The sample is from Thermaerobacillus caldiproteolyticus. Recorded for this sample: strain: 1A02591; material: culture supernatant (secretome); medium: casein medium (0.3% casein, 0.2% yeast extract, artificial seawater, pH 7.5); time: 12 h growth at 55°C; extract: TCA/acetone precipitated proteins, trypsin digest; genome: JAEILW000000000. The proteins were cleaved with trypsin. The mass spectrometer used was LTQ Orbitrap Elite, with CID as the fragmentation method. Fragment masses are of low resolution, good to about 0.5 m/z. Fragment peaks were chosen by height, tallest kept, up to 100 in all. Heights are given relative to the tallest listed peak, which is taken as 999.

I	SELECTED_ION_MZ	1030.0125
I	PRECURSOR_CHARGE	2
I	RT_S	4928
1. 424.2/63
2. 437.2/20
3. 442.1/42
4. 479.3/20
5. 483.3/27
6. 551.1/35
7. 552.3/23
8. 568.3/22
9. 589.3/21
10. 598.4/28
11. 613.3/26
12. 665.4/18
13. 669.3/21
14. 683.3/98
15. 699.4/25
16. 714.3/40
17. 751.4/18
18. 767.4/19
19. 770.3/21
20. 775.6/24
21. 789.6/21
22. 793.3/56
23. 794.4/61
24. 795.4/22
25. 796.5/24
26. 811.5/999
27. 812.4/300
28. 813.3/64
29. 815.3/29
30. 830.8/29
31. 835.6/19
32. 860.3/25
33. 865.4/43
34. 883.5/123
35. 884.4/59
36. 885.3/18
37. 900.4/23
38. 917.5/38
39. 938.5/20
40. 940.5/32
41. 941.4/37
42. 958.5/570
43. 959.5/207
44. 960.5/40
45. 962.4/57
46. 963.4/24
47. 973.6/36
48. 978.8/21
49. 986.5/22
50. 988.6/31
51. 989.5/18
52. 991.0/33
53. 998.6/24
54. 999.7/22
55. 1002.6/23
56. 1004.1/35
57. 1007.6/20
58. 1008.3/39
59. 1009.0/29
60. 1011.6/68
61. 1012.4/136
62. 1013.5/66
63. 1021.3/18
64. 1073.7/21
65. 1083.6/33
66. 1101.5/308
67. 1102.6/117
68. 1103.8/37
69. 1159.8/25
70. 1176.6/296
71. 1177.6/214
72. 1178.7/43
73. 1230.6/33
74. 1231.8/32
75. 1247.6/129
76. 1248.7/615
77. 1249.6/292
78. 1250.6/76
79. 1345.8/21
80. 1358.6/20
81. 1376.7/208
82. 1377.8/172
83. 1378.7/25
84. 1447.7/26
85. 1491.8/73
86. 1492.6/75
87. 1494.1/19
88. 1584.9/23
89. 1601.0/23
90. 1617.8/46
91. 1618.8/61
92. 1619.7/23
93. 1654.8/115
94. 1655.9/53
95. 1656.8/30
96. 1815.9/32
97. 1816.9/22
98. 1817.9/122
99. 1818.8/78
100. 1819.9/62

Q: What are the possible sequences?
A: LKYYDEAFAFPTGNPTPK
Estimated confidence: 99%

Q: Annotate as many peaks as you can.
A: 613.3 [y6]; 714.3 [y7]; 811.5 [y8]; 958.5 [y9]; 1176.6 [y11]; 1247.6 [y12]; 1376.7 [y13]; 1491.8 [y14]; 1654.8 [y15]; 1817.9 [y16]; 973.6 [y17++]; 568.3 [b4]; 683.3 [b5]; 883.5 [b7]; 1101.5 [b9]; 1248.7 [b10]; 1617.8 [b14]; 1815.9 [b16]; 424.2 [y4-H2O]; 940.5 [y9-H2O]; 941.4 [y9-NH3]; 1011.6 [y10-H2O]; 1358.6 [y13-H2O]; 665.4 [b5-H2O]; 865.4 [b7-H2O]; 1012.4 [b8-H2O]; 1083.6 [b9-H2O]; 1002.6 [a8]; 884.4 [b7 isotope]; 959.5 [y9 isotope]; 1102.6 [b9 isotope]; 1177.6 [y11 isotope]; 1249.6 [b10 isotope]; 1377.8 [y13 isotope]; 1492.6 [y14 isotope]; 1655.9 [y15 isotope]; 1816.9 [b16 isotope]; 1818.8 [y16 isotope]

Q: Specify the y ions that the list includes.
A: y6, y7, y8, y9, y11, y12, y13, y14, y15, y16 and y17.

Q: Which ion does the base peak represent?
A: The peak at m/z 811.5 is assigned to y8, which represents the last 8 residues (PTGNPTPK), charge 1+.

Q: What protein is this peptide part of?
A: M3 family oligoendopeptidase (HNR31_001020, A0A7V9Z563), residues 264 to 281.